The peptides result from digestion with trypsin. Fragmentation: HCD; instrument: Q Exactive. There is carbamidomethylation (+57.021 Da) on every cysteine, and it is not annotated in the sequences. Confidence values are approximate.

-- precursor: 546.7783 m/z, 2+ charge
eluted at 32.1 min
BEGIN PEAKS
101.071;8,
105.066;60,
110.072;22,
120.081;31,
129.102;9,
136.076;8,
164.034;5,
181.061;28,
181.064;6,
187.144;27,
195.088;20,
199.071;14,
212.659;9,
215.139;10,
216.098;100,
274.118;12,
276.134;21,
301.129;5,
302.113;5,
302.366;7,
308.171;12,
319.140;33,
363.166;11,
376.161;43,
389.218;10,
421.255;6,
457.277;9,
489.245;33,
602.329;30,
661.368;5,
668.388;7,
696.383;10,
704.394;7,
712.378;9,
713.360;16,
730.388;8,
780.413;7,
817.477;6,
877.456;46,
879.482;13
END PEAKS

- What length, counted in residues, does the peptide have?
  Residues: 9.

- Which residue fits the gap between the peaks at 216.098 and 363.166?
  Observed difference: 147.068. Matching residue: phenylalanine (F). Residue mass: 147.068.

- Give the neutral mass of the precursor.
  1091.542 Da. Working: subtract the proton mass 1.00728 from the m/z, then multiply by 2.

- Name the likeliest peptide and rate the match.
  SQFQILGHY, very strong

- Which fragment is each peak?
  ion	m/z
immonium Q	101.071
immonium H	110.072
immonium F	120.081
immonium Y	136.076
int GH	195.088
b2-NH3	199.071
b2	216.098
int QF	276.134
y2-H2O	301.129
int LGH	308.171
y2	319.140
b3	363.166
y3	376.161
int FQI	389.218
int ILGH	421.255
y4	489.245
y5	602.329
y6-NH3	713.360
y6	730.388
y7	877.456